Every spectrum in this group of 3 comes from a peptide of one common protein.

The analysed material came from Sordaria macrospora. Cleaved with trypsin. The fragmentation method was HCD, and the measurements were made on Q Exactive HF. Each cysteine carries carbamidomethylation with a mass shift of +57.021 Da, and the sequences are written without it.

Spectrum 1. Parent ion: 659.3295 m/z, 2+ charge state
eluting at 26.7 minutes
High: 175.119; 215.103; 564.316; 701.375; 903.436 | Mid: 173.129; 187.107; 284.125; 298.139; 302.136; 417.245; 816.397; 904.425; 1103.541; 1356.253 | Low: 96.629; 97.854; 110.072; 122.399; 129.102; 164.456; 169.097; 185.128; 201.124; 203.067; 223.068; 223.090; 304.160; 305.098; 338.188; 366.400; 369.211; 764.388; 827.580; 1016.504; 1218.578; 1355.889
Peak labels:
y1: 175.119
y2: 304.160
y3: 417.245
y4: 564.316
y5: 701.375
y6: 816.397
y7: 903.436
y8: 1016.504
y9: 1103.541
y10: 1218.578
b2: 215.103
b3: 302.136
b3-H2O: 284.125
a2: 187.107
int. SL-CO: 173.129
int. SL: 201.124
int. DS: 203.067
imm H: 110.072
Proposed sequence: VDSLSDHFIER
Est. probability: 0.99

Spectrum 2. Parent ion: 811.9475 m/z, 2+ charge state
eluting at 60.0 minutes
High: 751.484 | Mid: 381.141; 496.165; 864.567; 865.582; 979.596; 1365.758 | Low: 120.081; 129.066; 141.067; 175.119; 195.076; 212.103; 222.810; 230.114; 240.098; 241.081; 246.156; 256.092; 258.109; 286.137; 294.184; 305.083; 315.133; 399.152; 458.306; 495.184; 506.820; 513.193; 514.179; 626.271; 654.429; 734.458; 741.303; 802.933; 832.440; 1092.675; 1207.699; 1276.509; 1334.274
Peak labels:
y1: 175.119
y2: 246.156
y4: 458.306
y6: 654.429
y7: 751.484
y8: 864.567
y9: 979.596
y10: 1092.675
y11: 1207.699
y13: 1365.758
b2: 258.109
b3: 315.133
y7-NH3: 734.458
b2-H2O: 240.098
b2-NH3: 241.081
b4-NH3: 399.152
b5-H2O: 513.193
b5-NH3: 514.179
b6-H2O: 626.271
b7-H2O: 741.303
a2: 230.114
parent-H2O²⁺: 802.933
int. PPV: 294.184
Proposed sequence: QEGTDLDLPPVVLAR
Est. probability: 0.99

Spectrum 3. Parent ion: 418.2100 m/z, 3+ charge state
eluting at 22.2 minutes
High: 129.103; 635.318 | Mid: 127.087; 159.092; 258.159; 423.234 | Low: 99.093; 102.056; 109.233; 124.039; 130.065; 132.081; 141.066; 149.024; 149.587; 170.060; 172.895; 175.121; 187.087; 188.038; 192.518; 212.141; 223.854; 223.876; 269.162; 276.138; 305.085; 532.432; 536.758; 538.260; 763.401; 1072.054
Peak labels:
y1: 175.121
y3: 423.234
y4: 538.260
y5: 635.318
y6: 763.401
a2: 258.159
int. M[Oxidation]K: 276.138
imm W: 159.092
Proposed sequence: VWGM[Oxidation]KPDFTR
Est. probability: 0.98

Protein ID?
Peptidase M20 dimerisation domain-containing protein (SMACR_06937, A0A8S8ZS56).

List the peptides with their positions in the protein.
VDSLSDHFIER (69-79), QEGTDLDLPPVVLAR (125-139), VWGMKPDFTR (460-469).

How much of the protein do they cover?
7% coverage, from 36 of 533 residues.